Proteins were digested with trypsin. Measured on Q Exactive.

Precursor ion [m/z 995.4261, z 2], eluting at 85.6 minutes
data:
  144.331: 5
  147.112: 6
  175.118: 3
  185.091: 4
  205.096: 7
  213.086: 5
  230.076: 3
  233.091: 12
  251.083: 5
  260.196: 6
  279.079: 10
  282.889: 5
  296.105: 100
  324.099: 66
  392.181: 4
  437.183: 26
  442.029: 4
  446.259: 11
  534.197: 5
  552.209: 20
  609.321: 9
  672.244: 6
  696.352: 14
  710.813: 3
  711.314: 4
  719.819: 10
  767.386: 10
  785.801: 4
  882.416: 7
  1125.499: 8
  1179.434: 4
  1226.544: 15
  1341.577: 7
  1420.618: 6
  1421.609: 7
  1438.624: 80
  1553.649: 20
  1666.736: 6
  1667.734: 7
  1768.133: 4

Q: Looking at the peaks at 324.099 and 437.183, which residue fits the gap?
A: Delta = 113.084; match: leucine or isoleucine (L/I) (residue mass 113.084).

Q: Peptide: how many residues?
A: The peptide is 17 residues long.

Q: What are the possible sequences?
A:
#1 C[Carbamidomethyl]YLDPDTENDASYGELK, almost certain, 99%

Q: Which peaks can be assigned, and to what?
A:
ion	m/z
a2	296.11
y13	1438.62
b2	324.10
b3	437.18
b4	552.21
y14	1553.65
y11	1226.54
y6	696.35
y4	446.26
y7	767.39
y13++	719.82
y5	609.32
y10	1125.50
y8	882.42
y15 isotope	1667.73
y12	1341.58
y13-NH3	1421.61
y2	260.20
y1	147.11
internal PDTEND	672.24
y15	1666.74
y13-H2O	1420.62
internal DP	213.09
b4-H2O	534.20
internal YLD	392.18
y13-H2O++ isotope	711.31
internal DP-CO	185.09
y13-H2O++	710.81
internal ND	230.08

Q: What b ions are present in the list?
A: b2, b3 and b4.

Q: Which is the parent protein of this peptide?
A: Desmoplakin b (LOC115591463, A0A671W225), residues 3116 to 3132.

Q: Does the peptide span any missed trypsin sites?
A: It has none.